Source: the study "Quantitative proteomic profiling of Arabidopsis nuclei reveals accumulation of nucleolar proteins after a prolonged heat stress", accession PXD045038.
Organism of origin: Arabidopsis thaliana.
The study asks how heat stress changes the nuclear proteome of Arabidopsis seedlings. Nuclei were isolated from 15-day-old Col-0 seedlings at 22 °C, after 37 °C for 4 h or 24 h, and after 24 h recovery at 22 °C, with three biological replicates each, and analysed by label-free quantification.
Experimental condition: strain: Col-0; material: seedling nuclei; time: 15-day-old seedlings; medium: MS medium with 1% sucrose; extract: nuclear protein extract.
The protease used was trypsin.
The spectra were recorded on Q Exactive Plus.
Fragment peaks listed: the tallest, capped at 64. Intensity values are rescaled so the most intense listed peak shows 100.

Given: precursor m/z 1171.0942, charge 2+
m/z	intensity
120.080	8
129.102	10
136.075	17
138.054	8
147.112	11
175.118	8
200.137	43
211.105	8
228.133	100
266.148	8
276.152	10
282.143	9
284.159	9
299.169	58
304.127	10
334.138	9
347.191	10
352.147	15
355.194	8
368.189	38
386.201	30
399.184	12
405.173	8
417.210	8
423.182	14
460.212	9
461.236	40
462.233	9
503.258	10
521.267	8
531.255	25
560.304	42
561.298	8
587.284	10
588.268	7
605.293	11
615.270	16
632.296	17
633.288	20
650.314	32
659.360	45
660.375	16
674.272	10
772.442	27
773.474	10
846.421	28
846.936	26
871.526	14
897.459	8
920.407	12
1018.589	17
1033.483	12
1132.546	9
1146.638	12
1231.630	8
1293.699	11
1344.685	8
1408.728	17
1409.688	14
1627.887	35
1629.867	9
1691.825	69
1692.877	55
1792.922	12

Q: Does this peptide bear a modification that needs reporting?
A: Yes, it bears oxidation on M11.

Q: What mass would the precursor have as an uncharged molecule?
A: The calculation (m/z − 1.00728) × 2 returns 2340.174 Da.

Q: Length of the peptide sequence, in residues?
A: It contains 22 residues.

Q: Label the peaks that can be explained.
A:
| m/z | ion |
|---|---|
| 120.08 | imm F |
| 129.10 | y1-H2O |
| 136.08 | imm Y |
| 147.11 | y1 |
| 200.14 | a2 |
| 211.11 | b2-NH3 |
| 228.13 | b2 |
| 266.15 | int PSV-H2O |
| 276.15 | y2 |
| 282.14 | b3-NH3 |
| 284.16 | int PSV |
| 299.17 | b3 |
| 334.14 | int SYT-H2O |
| 347.19 | y3 |
| 352.15 | int SYT |
| 368.19 | b4-H2O |
| 386.20 | b4 |
| 399.18 | int PSVD |
| 461.24 | y4 |
| 531.26 | b5-H2O |
| 560.30 | y5 |
| 632.30 | b6-H2O |
| 633.29 | b6-NH3 |
| 650.31 | b6 |
| 659.36 | y6 |
| 772.44 | y7 |
| 846.42 | y16++ |
| 871.53 | y8 |
| 1018.59 | y9 |
| 1146.64 | y11 |
| 1293.70 | y12 |
| 1408.73 | y13 |
| 1792.92 | y17 |

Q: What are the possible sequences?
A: NLASYTPSVDM(+15.99)GAFVIVVNAEK
Posterior probability: 99%